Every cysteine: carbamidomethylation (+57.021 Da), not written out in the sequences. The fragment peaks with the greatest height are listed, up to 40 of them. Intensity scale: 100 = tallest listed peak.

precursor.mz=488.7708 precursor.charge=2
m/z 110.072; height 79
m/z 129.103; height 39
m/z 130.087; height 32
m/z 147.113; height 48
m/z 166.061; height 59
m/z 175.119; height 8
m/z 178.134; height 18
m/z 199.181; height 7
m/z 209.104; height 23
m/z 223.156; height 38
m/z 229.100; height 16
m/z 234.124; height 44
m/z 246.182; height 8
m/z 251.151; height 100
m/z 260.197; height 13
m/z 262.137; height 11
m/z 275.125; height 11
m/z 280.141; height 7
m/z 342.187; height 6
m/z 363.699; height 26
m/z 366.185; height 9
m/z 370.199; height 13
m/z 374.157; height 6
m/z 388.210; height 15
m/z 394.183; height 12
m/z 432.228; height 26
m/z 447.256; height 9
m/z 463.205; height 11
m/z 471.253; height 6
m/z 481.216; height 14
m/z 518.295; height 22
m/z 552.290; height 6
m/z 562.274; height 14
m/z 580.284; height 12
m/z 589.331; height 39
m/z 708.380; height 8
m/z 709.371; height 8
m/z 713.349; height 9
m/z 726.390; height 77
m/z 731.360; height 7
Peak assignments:
ion	m/z
imm. H	110.072
y1-H2O	129.103
y1-NH3	130.087
y1	147.113
internal HA	209.104
a2	223.156
y2	246.182
b2	251.151
internal HH	275.125
internal HAA	280.141
y7^2	363.699
b7^2	366.185
b3-H2O	370.199
b3	388.210
internal HAAN	394.183
y8^2	432.228
y4	447.256
y5	518.295
y6	589.331
y7-H2O	708.380
y7-NH3	709.371
b7-H2O	713.349
y7	726.390
b7	731.360
Proposed peptide: LHHAANSVK
Match confidence: confident
Modified residues: none
Elemental formula: C42H69N15O12
Theoretical neutral mass: 975.5250 Da
Share of listed intensity explained: 72%
Cleavages seen: 7 of 8
From protein: Succinate-semialdehyde dehydrogenase, mitochondrial (ALDH5A1, P51649)
Residues: 293-301
Protein's organism: Homo sapiens

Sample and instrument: Organism: Homo sapiens. Sample conditions: material: liver tissue; method: LC-MS/MS, Q Exactive HF. Note that fragmentation was by HCD.